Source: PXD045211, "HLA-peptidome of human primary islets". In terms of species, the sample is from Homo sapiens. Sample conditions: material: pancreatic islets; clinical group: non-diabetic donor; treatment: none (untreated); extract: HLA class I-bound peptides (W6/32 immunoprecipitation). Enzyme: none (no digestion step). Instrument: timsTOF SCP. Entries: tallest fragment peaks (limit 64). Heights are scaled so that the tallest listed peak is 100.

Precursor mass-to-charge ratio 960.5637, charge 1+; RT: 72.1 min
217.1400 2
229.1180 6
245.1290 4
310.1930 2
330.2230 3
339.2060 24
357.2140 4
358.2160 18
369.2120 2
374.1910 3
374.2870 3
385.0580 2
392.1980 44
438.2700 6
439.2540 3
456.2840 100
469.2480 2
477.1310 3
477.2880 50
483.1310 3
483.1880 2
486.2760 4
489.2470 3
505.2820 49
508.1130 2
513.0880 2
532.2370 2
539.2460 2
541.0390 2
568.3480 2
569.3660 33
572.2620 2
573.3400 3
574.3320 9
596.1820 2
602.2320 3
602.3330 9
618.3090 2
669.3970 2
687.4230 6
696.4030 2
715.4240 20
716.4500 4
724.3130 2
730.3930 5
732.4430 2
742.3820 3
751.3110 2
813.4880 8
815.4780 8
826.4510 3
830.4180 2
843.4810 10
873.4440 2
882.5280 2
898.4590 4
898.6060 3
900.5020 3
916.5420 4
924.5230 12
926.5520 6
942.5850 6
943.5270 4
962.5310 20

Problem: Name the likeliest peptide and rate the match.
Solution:
1. FPFIPIQV - 99%

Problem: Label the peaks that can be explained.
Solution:
| m/z | ion |
|---|---|
| 456.2840 | y4+ |
| 569.3660 | y5+ |
| 813.4880 | y7+ |
| 245.1290 | b2+ |
| 392.1980 | b3+ |
| 505.2820 | b4+ |
| 602.3330 | b5+ |
| 715.4240 | b6+ |
| 843.4810 | b7+ |
| 438.2700 | y4-H2O+ |
| 439.2540 | y4-NH3+ |
| 826.4510 | b7-NH3+ |
| 477.2880 | a4+ |
| 574.3320 | a5+ |
| 687.4230 | a6+ |
| 815.4780 | a7+ |
| 943.5270 | precursor-NH3+ |
| 339.2060 | PIQ internal |
| 358.2160 | PFI internal |
| 568.3480 | PFIPI internal |
| 696.4030 | PFIPIQ internal |

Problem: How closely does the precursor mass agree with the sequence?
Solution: Computed m/z 960.5553, giving +8.7 ppm error.